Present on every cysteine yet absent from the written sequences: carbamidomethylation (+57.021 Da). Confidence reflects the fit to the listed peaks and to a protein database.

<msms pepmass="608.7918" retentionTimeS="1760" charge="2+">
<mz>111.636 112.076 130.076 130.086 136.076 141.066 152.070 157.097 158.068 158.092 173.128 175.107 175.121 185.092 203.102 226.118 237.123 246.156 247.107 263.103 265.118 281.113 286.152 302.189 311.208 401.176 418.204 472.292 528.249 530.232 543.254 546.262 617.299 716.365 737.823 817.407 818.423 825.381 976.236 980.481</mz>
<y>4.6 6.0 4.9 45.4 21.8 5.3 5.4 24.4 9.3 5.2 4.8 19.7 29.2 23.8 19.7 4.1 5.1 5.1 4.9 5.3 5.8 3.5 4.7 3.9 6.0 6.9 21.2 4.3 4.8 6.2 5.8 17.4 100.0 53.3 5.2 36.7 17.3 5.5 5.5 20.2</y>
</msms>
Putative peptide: N(+0.98)HFTVAQNER (confidence 70%) or NHFTVAQNER with an M+1 precursor (confidence 15%) or N(+0.98)FHTVAQNER (confidence 5%)
Taxon: Homo sapiens; Neutral mass: 1215.569 Da
Assignments under the best match:
158.09  y1-NH3
175.12  y1
286.15  y2-H2O
401.18  y3-NH3
418.20  y3
528.25  y4-H2O
546.26  y4
617.30  y5
716.37  y6
817.41  y7

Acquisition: Sample species: Homo sapiens. The protease used was trypsin. Peptides were fragmented with HCD.